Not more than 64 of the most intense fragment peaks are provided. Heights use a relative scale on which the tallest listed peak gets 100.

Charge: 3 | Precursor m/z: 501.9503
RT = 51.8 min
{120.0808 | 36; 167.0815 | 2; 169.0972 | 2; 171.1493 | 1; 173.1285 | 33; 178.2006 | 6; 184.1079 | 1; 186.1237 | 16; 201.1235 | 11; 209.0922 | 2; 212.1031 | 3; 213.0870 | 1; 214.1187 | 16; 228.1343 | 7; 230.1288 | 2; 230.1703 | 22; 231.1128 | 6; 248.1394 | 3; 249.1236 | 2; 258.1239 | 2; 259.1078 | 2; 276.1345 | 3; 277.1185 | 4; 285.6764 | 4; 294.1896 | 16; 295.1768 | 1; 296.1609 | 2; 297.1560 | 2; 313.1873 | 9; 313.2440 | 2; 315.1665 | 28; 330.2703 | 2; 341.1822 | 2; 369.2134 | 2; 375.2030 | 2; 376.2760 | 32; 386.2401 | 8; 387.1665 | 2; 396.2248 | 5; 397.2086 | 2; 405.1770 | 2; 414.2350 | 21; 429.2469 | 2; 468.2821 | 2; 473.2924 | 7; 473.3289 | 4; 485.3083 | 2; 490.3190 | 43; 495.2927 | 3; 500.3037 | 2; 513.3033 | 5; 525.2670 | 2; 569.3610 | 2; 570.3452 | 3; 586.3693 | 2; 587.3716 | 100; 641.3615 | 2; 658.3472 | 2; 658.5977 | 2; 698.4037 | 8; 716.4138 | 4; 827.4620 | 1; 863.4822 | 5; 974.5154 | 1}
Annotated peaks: y1 376.28, y2 490.32, y3 587.37, y3++ 294.19, y4 716.41, y5 863.48, b2 201.12, b3 315.17, b4 414.24, b5 513.30, b6 641.36, y2-NH3 473.29, y3-H2O 569.36, y3-NH3 570.35, y3-NH3++ 285.68, y4-H2O 698.40, y6-NH3 974.52, b3-H2O 297.16, b4-H2O 396.22, b4-NH3 397.21, b5-H2O 495.29, a2 173.13, a4 386.24, a5 485.31, int PN-CO 184.11, int VN-CO 186.12, int PN 212.10, int VN 214.12, int VQ 228.13, int QF-CO 248.14, int FE-CO 249.12, int FE-H2O 259.11, int QF 276.13, int FE 277.12, int VNV 313.19, int VQF 375.20, int QFE-H2O 387.17, int QFE 405.18, immonium F 120.08, tag ion 230.17
Shortlist: {"TVNVVQFEPNK(+229.16)": "99%"}
Molecular formula: C65[13C]4H111N16[15N]O20; Calculated monoisotopic mass: 1502.8296 Da; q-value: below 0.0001; From protein: Glycine--tRNA ligase (Gars1, Q9CZD3); Species: Mus musculus; Precursor neutral mass: 1502.829 Da

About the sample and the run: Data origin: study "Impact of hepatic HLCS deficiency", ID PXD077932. The sample was prepared from Mus musculus. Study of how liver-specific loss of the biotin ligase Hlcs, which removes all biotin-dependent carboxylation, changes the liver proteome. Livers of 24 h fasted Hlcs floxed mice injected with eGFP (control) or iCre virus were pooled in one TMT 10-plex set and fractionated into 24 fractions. The sample: run type: fraction series; material: liver; genotype: Hlcs floxed; time: 24 h fasted; tmt mix: eGFP-injected control and iCre-injected Hlcs liver knockout; fraction: 16. Protease: trypsin. Measured on Orbitrap Fusion Lumos (HCD).